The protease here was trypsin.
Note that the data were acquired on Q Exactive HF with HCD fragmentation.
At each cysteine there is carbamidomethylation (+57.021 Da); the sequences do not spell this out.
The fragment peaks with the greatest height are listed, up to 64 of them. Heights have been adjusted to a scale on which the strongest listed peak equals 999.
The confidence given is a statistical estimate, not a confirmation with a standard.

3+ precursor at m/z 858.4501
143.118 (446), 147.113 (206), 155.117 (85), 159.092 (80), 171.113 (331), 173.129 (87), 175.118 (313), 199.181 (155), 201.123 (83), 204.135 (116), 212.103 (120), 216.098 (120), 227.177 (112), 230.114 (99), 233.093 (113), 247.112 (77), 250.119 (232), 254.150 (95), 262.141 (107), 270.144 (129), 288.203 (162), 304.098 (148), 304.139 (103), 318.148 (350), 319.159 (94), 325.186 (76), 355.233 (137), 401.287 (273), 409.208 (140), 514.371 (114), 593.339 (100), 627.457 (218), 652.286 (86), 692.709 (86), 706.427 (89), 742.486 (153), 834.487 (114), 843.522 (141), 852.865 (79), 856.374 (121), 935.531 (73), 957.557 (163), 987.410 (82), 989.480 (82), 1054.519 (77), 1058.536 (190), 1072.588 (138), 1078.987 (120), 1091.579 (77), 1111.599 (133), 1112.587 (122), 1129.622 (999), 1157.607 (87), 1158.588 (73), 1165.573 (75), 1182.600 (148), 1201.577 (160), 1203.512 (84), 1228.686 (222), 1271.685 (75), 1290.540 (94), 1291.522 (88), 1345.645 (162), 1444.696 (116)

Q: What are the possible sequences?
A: AASIIHLGATSCYVGDNTDLIILR
Match confidence: 99%

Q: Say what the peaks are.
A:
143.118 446 internal-LG-CO
147.113 206 ?
155.117 85 ?
159.092 80 ?
171.113 331 internal-LG
173.129 87 internal-SI-CO
175.118 313 y1
199.181 155 internal-II-CO
201.123 83 internal-SI
204.135 116 ?
212.103 120 b3-H2O
216.098 120 internal-NT
227.177 112 internal-II
230.114 99 b3
233.093 113 ?
247.112 77 ?
250.119 232 ?
254.150 95 ?
262.141 107 ?
270.144 129 ?
288.203 162 y2
304.098 148 ?
304.139 103 ?
318.148 350 ?
319.159 94 ?
325.186 76 b4-H2O
355.233 137 ?
401.287 273 y3
409.208 140 ?
514.371 114 y4
593.339 100 b6
627.457 218 y5
652.286 86 ?
692.709 86 ?
706.427 89 b7
742.486 153 y6
834.487 114 b9
843.522 141 y7
852.865 79 ?
856.374 121 ?
935.531 73 b10
957.557 163 y8
987.410 82 ?
989.480 82 ?
1054.519 77 ?
1058.536 190 ?
1072.588 138 y9
1078.987 120 ?
1091.579 77 ?
1111.599 133 y10-H2O
1112.587 122 y10-NH3
1129.622 999 y10
1157.607 87 ?
1158.588 73 ?
1165.573 75 ?
1182.600 148 b12
1201.577 160 ?
1203.512 84 ?
1228.686 222 y11
1271.685 75 ?
1290.540 94 ?
1291.522 88 ?
1345.645 162 b13
1444.696 116 ?

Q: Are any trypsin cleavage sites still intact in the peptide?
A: Count: 0.

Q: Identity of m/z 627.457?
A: At m/z 627.457: y5, corresponding to the last 5 residues (LIILR), charge 1+.